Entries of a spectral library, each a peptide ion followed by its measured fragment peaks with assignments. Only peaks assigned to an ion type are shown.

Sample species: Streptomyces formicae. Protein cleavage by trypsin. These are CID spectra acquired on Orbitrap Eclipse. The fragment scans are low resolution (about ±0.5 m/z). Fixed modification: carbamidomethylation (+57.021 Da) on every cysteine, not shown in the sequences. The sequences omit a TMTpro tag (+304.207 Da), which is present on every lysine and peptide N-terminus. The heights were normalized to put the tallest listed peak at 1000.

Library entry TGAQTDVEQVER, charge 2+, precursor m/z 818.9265
  406.27[129] b1
  531.28[194] y4
  662.36[167] b4
  759.41[1000] y6
  809.86[410] prec-H2O(2+)
  878.49[693] b6
  975.42[144] y8
  977.45[142] b7
  1106.56[314] b8
  1231.60[357] y11
  1462.72[285] b11
Estimated confidence: 0.99